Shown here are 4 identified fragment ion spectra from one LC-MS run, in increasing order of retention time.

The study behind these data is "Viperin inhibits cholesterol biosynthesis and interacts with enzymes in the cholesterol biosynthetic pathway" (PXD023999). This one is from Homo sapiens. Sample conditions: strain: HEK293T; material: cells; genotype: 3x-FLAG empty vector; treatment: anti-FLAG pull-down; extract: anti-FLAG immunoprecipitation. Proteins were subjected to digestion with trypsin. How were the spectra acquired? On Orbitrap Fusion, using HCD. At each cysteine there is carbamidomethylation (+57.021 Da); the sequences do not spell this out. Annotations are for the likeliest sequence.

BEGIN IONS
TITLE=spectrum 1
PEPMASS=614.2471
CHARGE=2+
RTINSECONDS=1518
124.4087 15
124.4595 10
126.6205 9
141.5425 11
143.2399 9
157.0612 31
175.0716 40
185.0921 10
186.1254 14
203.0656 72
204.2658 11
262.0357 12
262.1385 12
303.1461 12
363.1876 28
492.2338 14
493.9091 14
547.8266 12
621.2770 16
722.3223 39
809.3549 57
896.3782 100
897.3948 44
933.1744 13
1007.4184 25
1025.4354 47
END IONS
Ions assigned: 175.0716: a2, 203.0656: b2, 262.1385: y2, 363.1876: y3, 492.2338: y4, 621.2770: y5, 722.3223: y6, 809.3549: y7, 896.3782: y8, 1007.4184: y9-H2O, 1025.4354: y9
Best candidate: SDESSTEETDK [almost certain, 99%]
Precursor mass error: +0.8 ppm | Organism: Homo sapiens

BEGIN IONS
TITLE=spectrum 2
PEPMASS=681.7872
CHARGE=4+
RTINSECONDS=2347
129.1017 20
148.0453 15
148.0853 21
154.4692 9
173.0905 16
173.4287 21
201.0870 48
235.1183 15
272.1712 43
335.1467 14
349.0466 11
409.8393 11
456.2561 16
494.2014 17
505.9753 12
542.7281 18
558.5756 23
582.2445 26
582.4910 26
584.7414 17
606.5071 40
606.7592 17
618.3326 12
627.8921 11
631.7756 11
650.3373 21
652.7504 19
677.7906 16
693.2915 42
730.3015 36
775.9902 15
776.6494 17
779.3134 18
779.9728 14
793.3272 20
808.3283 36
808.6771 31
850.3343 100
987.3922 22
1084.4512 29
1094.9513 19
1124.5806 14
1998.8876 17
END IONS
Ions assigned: 173.0905: a2, 201.0870: b2, 235.1183: int PH, 335.1467: y2, 494.2014: y8^2+, 542.7281: y9^2+, 558.5756: y14^3+, 584.7414: y10-NH3^2+, 606.5071: y21^4+, 606.7592: y21^4+ M+1, 693.2915: y12^2+, 730.3015: y19^3+, 775.9902: y20^3+, 793.3272: y6, 808.3283: y21^3+, 850.3343: y7, 987.3922: y8, 1084.4512: y9, 1094.9513: y19^2+
Best candidate: AETPHGAEEECKAETPHGAEEECR [highly likely, 90%]
Precursor mass error: +0.3 ppm | Organism: Homo sapiens

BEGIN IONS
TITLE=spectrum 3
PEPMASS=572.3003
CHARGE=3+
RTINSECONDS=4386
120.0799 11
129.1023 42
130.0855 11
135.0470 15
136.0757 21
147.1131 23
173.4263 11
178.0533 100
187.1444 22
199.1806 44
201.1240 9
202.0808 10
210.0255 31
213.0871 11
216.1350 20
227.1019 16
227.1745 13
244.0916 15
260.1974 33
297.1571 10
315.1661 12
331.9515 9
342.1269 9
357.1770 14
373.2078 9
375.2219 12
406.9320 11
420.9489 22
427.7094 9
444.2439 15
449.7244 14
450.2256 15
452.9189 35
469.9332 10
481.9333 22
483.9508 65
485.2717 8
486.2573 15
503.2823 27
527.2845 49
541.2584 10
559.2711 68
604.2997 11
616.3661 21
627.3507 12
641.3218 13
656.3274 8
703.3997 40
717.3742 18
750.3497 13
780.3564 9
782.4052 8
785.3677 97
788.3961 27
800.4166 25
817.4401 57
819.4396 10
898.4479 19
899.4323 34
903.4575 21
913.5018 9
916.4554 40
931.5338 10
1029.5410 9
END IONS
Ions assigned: 129.1023: y1-H2O, 130.0855: y1-NH3, 147.1131: y1, 216.1350: b2, 260.1974: y2, 297.1571: int INS-H2O, 315.1661: int INS, 342.1269: int EDP, 357.1770: int EIN, 375.2219: y3, 444.2439: b4, 449.7244: b8^2+, 450.2256: b8^2+ M+1, 485.2717: y4-H2O, 486.2573: y4-NH3, 503.2823: y4, 541.2584: b5-H2O, 559.2711: b5, 616.3661: y5, 656.3274: b6, 703.3997: y6, 785.3677: b7, 800.4166: y7-NH3, 817.4401: y7, 898.4479: b8, 913.5018: y8-NH3
Best candidate: SKVEDPEINSIQDIK [almost certain, 99%]
Precursor mass error: +0.3 ppm | Organism: Homo sapiens

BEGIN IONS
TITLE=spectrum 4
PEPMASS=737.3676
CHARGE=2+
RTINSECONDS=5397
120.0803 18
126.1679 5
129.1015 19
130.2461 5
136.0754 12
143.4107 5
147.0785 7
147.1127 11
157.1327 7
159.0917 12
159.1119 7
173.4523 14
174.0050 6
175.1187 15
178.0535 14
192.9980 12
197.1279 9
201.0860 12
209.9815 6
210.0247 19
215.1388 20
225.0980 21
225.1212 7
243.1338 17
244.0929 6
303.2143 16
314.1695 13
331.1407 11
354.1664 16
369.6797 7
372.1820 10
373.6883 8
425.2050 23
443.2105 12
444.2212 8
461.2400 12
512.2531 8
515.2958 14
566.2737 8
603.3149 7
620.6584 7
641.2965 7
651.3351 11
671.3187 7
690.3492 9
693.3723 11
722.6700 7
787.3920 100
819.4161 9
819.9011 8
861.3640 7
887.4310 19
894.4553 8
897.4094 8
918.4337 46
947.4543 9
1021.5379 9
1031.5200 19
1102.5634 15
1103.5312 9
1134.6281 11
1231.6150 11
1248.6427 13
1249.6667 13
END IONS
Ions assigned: 129.1015: y1-H2O, 147.1127: y1, 201.0860: int EA, 215.1388: a2, 225.1212: b2-H2O, 243.1338: b2, 314.1695: int LEA, 354.1664: b3-H2O, 372.1820: b3, 425.2050: b4-H2O, 443.2105: b4, 461.2400: y4, 603.3149: y6, 690.3492: y7, 787.3920: y8, 918.4337: y9, 1031.5200: y10, 1102.5634: y11, 1231.6150: y12
Best candidate: ELEALMPSAAGQEK [almost certain, 99%]
Precursor mass error: +1.7 ppm | Organism: Homo sapiens